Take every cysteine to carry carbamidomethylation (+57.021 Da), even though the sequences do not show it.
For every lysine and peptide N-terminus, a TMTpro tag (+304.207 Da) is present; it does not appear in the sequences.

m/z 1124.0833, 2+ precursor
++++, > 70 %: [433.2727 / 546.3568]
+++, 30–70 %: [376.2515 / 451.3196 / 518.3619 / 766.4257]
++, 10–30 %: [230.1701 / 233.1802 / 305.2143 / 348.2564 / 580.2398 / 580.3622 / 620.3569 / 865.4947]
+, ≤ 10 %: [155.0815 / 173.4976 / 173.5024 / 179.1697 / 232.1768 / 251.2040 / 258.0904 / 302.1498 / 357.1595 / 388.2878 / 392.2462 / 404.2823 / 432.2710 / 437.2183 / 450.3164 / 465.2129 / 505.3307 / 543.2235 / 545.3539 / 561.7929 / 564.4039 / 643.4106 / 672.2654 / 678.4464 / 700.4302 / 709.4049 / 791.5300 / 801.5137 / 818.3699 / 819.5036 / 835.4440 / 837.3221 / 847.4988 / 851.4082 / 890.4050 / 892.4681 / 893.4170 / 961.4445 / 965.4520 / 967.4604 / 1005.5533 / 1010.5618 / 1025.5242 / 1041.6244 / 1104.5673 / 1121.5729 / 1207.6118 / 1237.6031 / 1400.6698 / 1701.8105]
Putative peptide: AGLPGFYDPCVGEEK [99%]
Formula: C89[13C]14H157N19[15N]4O30S
Precursor mass error: -0.8 ppm
Bonds covered: 14 of 14
Protein: DnaJ homolog subfamily C member 11 (Dnajc11, A6IUF7)
Protein positions: 509-523
Precursor neutral mass: 2246.152 Da
Residues the ladder does not order: none
What each peak is:
m/z 546.3568: b3
m/z 433.2727: b2
m/z 518.3619: a3
m/z 451.3196: y1
m/z 766.4257: y4
m/z 376.2515: b1
m/z 305.2143: intact tag
m/z 580.2398: internal PGFYD
m/z 580.3622: y2
m/z 348.2564: a1
m/z 865.4947: y5
m/z 302.1498: internal PGF
m/z 700.4302: b5
m/z 819.5036: a6
m/z 847.4988: b6
m/z 1701.8105: y12
m/z 1237.6031: y8
m/z 258.0904: internal PC
m/z 1025.5242: y6
m/z 709.4049: y3
m/z 672.2654: internal PCVGEE
m/z 465.2129: internal PGFY
m/z 1010.5618: b7
m/z 1400.6698: y9
m/z 1104.5673: y7-H2O
m/z 155.0815: internal PG
m/z 561.7929: y7++
m/z 643.4106: b4
m/z 851.4082: y12++
m/z 543.2235: internal PCVGE
m/z 357.1595: internal PCV

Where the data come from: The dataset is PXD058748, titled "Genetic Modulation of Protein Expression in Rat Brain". This sample is of Rattus norvegicus origin. Digested with trypsin. Instrument: Orbitrap Fusion (fragmentation by HCD).